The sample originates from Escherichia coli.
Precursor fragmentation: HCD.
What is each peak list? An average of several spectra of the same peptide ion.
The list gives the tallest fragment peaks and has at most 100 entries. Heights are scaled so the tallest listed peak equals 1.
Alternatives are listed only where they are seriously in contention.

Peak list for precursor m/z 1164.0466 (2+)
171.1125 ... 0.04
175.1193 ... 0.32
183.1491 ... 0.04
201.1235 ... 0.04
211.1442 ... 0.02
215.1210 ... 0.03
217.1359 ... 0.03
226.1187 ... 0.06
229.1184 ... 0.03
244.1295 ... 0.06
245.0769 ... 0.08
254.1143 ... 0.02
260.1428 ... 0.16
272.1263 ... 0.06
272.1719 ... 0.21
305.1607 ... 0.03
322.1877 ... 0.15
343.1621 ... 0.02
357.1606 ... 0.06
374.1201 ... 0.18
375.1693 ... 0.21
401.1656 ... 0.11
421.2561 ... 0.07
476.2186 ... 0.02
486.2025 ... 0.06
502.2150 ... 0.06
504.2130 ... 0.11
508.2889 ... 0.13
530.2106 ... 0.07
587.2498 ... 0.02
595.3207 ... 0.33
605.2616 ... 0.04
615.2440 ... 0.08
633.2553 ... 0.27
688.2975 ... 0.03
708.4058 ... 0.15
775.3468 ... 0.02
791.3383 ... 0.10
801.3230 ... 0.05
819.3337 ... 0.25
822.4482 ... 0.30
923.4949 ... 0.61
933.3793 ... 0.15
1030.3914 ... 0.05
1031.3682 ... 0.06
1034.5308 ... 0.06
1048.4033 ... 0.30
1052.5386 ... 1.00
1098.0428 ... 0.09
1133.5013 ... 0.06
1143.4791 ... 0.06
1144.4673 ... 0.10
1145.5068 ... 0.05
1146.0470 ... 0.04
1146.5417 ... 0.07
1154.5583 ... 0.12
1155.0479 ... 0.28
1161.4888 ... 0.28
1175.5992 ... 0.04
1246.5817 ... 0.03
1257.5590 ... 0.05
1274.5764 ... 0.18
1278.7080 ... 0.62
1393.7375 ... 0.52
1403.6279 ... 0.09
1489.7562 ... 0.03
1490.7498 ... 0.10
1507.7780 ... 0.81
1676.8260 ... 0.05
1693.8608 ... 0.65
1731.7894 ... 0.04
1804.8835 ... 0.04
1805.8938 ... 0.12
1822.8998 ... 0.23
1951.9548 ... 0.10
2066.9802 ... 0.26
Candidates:
1. MKDEEWN(+0.98)DIIETNLSSVFR - 95%
PTMs: deamidation on N7 | Formula: C101H155N25O36S | Calculated monoisotopic mass: 2326.0787 Da | Protein: 3-oxoacyl-[acyl-carrier-protein] reductase FabG (fabG, P0AEK2) | Location: 98-116 | Protein's organism: Escherichia coli
Annotation: y9 (1052.5386), y11 (1278.7080), y8 (923.4949), y12 (1393.7375), y5 (595.3207), y1 (175.1193), y7 (822.4482), precursor-H2O^2 (1155.0479), b5 (633.2553), b6 (819.3337), b3 (375.1693), internal-DEE (374.1201), b2 (260.1428), y2 (322.1877), y6 (708.4058), y4 (508.2889), b4 (504.2130), y13-H2O (1490.7498), a6 (791.3383), b9-H2O (1144.4673), internal-DE (245.0769), b5-H2O (615.2440), y3 (421.2561), y9-H2O (1034.5308), internal-KD (244.1295), b3-H2O (357.1606), internal-KDEE (502.2150), b4-H2O (486.2025), b6-H2O (801.3230), y14-H2O (1676.8260), internal-LS (201.1235), a5 (605.2616), internal-DI (229.1184), y2-NH3 (305.1607), a4 (476.2186)